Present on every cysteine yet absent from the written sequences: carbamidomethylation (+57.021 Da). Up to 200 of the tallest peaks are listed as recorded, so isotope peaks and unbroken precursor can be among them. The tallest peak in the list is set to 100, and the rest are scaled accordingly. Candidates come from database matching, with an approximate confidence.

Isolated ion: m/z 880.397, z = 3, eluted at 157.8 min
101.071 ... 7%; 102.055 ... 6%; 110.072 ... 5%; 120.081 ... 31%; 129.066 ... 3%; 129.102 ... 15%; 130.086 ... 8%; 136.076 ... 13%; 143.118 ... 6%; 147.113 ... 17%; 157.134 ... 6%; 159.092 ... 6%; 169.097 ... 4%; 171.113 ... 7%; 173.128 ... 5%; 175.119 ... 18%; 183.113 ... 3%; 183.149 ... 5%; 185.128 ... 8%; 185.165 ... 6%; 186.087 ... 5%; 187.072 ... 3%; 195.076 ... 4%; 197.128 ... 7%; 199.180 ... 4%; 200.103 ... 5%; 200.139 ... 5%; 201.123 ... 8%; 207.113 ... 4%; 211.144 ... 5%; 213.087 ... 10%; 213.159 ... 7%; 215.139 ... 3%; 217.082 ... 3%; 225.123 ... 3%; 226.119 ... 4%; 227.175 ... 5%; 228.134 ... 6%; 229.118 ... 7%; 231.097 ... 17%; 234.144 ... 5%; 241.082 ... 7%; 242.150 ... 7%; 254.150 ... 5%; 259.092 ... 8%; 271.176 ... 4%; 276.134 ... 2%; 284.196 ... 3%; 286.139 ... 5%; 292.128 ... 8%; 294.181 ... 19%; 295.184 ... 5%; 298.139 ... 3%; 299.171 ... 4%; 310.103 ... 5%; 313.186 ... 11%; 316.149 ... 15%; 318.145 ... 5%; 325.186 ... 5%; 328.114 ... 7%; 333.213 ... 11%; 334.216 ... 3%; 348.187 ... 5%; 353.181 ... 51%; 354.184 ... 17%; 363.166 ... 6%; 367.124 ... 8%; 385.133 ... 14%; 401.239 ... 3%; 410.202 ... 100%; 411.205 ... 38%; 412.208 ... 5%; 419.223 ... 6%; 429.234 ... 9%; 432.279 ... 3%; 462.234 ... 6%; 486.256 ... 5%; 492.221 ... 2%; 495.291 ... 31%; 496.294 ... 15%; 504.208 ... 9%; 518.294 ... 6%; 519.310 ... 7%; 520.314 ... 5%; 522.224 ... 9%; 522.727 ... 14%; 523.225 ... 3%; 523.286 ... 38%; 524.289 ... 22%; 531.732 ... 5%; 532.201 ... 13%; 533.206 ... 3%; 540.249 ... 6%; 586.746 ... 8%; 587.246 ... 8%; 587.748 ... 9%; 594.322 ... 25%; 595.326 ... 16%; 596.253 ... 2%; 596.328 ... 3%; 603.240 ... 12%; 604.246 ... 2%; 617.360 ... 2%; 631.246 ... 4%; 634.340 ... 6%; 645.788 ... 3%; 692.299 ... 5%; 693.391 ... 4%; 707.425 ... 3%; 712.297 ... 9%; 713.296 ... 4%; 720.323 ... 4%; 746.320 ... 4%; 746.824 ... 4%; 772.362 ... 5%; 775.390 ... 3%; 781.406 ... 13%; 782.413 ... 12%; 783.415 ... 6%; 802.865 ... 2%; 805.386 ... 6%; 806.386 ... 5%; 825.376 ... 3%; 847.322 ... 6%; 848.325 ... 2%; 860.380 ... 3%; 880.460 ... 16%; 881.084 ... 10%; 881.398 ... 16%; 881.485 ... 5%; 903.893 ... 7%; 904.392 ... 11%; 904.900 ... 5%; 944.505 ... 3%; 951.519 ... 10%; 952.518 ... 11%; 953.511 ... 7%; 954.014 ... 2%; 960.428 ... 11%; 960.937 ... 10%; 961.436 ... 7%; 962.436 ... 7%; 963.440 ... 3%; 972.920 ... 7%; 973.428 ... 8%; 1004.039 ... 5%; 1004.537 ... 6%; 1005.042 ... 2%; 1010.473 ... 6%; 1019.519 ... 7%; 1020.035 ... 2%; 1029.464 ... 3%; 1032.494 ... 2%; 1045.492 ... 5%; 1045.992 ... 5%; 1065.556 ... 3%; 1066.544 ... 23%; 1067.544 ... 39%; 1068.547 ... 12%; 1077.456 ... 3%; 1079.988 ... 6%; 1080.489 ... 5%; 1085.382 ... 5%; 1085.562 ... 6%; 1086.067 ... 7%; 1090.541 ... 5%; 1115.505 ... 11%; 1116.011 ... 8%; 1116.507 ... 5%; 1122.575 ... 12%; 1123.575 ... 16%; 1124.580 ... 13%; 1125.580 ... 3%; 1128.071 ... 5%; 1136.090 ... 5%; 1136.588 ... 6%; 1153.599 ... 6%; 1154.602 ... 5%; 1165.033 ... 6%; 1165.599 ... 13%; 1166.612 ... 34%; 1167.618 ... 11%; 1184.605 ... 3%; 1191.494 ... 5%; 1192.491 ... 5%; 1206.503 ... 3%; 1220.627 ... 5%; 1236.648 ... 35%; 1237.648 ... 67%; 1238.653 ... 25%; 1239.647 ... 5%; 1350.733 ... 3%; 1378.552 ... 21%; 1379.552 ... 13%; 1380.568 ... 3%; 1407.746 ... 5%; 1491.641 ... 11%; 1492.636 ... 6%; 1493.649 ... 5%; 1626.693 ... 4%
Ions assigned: 102.055 [a1]; 110.072 [H immonium]; 120.081 [F immonium]; 129.102 [y1-H2O]; 130.086 [y1-NH3]; 147.113 [y1]; 231.097 [a2]; 241.082 [b2-H2O]; 259.092 [b2]; 294.181 [y2]; 295.184 [y2 isotope]; 328.114 [b3-H2O]; 385.133 [b4-H2O]; 532.201 [b5-H2O]; 533.206 [b5-H2O isotope]; 540.249 [y4]; 603.240 [b6-H2O]; 604.246 [b6-H2O isotope]; 712.297 [y6]; 713.296 [y6 isotope]; 720.323 [b7]; 746.320 [y13++]; 746.824 [y13++ isotope]; 802.865 [y14++]; 825.376 [y7]; 860.380 [y15++]; 903.893 [y16++]; 904.392 [y16++ isotope]; 904.900 [y16++ 2nd isotope]; 960.428 [y17++]; 960.937 [y17++ isotope]; 961.436 [y17++ 2nd isotope]; 962.436 [y8]; 963.440 [y8 isotope]; 1045.492 [y19++]; 1045.992 [y19++ isotope]; 1077.456 [y9]; 1206.503 [y10]; 1378.552 [y12]; 1379.552 [y12 isotope]; 1491.641 [y13]; 1492.636 [y13 isotope]; 1493.649 [y13 2nd isotope]
Peptide matches:
#1 EESGFAVLSDILGDEDHLGDMDFK: 0.90
PTMs: none
Molecular formula: C114H171N27O43S
Intensity explained: 20%
Bonds covered: 16 of 23
Order not shown by the fragments: S3-F5, A6-V7, G13-D14, G19-D20, M21-D22

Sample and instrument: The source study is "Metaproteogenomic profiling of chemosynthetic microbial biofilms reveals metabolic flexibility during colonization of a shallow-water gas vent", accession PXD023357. Sample conditions: organism: microbial mat metagenome (Epsilon- and Gammaproteobacteria); material: filamentous microbial biofilm; setting: shallow-water marine gas vent, about 3 m depth; extract: total protein, Laemmli buffer and urea, in-gel trypsin digest; method: label-free nanoLC-MS/MS, C18, Q Exactive HF, data-dependent acquisition. Protein digestion was performed with trypsin.